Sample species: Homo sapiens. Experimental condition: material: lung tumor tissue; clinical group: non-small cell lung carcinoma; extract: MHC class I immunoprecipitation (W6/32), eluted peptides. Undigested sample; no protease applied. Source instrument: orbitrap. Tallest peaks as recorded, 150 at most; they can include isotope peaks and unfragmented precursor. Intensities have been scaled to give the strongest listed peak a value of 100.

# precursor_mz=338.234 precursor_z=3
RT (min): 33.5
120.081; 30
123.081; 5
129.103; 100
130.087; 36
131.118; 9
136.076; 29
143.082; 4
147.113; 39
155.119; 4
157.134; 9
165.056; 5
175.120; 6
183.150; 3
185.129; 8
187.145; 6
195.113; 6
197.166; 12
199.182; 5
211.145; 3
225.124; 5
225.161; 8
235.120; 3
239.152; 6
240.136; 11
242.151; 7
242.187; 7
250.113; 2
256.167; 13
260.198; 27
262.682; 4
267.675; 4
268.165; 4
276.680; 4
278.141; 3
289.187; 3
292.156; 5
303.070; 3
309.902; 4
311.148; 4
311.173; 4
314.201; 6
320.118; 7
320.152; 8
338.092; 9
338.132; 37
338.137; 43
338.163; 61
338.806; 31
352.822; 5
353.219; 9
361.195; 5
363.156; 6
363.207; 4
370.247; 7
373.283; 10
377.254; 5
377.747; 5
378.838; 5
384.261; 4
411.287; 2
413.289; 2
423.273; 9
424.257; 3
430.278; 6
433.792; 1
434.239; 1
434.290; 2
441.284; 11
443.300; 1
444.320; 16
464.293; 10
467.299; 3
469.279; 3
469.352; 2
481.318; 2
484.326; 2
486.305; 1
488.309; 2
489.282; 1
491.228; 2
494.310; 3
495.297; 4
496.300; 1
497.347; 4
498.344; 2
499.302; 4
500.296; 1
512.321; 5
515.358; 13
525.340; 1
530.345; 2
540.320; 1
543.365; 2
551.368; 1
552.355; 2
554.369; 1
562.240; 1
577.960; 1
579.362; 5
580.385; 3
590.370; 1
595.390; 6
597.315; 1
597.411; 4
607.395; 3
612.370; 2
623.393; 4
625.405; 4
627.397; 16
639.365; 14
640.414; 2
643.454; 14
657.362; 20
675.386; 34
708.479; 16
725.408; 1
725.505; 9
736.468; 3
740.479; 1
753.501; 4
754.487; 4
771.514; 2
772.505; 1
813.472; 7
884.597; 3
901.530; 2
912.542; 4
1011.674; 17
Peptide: KLQKAALLK
Chance of being right: 99%
Close rivals: -
Formula: C47H89N13O11 | Backbone bonds with an ion: 8 of 8 | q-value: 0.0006 | From protein: Large ribosomal subunit protein eL14 (RPL14, P50914) | Species: Homo sapiens | Residues whose order the peaks leave open: none
Fragment annotation:
- y1-18, 129.103
- y1-17, 130.087
- y1, 147.113
- y3^2, 187.145
- b2-17, 225.161
- b2, 242.187
- internal-AAL, 256.167
- y2, 260.198
- b5-17^2, 276.680
- b3-17, 353.219
- b3, 370.247
- y3, 373.283
- b7^2, 377.254
- y7-17^2, 377.747
- internal-KAAL, 384.261
- y8-17^2, 434.290
- internal-LQKA, 441.284
- y4, 444.320
- b4-17, 481.318
- b4, 498.344
- y5, 515.358
- b5-18, 551.368
- b5-17, 552.355
- b6-17, 623.393
- b6, 640.414
- y6, 643.454
- a7, 725.505
- b7-17, 736.468
- b7, 753.501
- y7-17, 754.487
- y7, 771.514
- y8, 884.597